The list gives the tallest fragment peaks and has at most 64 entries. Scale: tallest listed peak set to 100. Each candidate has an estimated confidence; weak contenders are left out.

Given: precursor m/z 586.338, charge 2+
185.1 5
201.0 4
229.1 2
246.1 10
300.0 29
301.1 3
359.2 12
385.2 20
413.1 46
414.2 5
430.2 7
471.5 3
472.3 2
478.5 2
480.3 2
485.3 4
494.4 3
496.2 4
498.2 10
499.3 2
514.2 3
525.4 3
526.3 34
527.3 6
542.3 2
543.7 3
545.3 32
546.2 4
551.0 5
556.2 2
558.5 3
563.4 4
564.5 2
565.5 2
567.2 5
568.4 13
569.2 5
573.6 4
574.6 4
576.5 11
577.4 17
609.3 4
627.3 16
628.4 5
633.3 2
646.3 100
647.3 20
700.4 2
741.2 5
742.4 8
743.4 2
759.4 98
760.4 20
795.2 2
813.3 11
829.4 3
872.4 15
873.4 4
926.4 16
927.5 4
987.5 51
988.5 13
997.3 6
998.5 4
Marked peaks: 246.1 (y2 +AR) | 359.2 (y3 +I) | 430.2 (y4 +A) | 545.3 (y5 +D) | 646.3 (y6 +T) | 759.4 (y7 +I) | 872.4 (y8 +I) | 987.5 (y9 +D) | 185.1 (b2 +AI) | 300.0 (b3 +D) | 413.1 (b4 +I) | 526.3 (b5 +I) | 627.3 (b6 +T) | 813.3 (b8 +DA) | 926.4 (b9 +I) | 229.1 (y2-NH3) | 609.3 (b6-H2O) | 385.2 (a4) | 498.2 (a5) | 577.4 (precursor-H2O^2) | 414.2 (b4 M+1) | 546.2 (y5 M+1) | 628.4 (b6 M+1) | 647.3 (y6 M+1) | 760.4 (y7 M+1) | 873.4 (y8 M+1) | 927.5 (b9 M+1) | 988.5 (y9 M+1)
Match: AIDIITDAIAR
Posterior probability: 0.99
Modified residues: none; Calculated monoisotopic mass: 1170.6608 Da; Bonds covered: 8 of 10; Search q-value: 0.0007

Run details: The digest was prepared with trypsin. Recorded with CID fragmentation (instrument: LTQ Orbitrap Velos). Fragments were measured at unit resolution, so match them within 0.5 m/z.